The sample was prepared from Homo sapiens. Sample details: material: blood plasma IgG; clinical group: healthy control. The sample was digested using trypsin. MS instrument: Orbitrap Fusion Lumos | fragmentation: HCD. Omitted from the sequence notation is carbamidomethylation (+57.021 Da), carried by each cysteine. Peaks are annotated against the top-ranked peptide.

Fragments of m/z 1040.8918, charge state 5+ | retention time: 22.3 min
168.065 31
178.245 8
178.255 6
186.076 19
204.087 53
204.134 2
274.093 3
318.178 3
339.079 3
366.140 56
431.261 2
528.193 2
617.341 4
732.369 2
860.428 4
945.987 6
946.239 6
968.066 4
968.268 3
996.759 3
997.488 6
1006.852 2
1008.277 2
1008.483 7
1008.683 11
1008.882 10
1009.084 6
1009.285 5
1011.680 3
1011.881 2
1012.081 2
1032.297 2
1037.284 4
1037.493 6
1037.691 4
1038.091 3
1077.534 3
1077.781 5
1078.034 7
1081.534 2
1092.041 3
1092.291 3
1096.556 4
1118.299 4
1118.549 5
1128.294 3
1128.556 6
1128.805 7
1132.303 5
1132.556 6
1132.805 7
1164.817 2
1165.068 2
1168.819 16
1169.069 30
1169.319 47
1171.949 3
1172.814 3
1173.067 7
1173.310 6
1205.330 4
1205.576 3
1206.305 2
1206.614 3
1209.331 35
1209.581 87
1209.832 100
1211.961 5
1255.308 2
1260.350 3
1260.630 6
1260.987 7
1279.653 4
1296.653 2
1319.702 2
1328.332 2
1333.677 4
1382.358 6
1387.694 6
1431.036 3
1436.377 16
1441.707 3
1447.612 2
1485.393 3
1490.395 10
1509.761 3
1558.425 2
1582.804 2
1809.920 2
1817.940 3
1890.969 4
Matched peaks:
168.065 → oxonium HexNAc-2H2O
186.076 → oxonium HexNAc-H2O
204.087 → oxonium HexNAc
204.134 → y2
318.178 → y3
366.140 → oxonium HexHexNAc
431.261 → y4
528.193 → oxonium Hex2HexNAc
617.341 → y5
732.369 → y6
860.428 → y7
997.488 → y8
1077.534 → Y5(4+)
1077.781 → Y5(4+) M+1
1078.034 → Y5(4+) M+2
1096.556 → y9
1279.653 → y11-NH3
1328.332 → Y3(3+)
1382.358 → Y4(3+)
1436.377 → Y5(3+)
Candidate: TKPREEQFN(HexNAc4Hex6)STFRVVSVLTVVHQDWLNGK via the M+1 peak 90%
Modifications: an N-glycan of composition HexNAc4Hex6 on N9 | Chemical formula: C221H352N48O95 | Calculated monoisotopic mass: 5198.4189 Da | Share of listed intensity explained: 28% | Bond coverage: 8 of 28 | Precursor neutral mass: 5199.423 Da (M+1 peak) | Order not fixed by the main ion series: T1-V20, G28-K29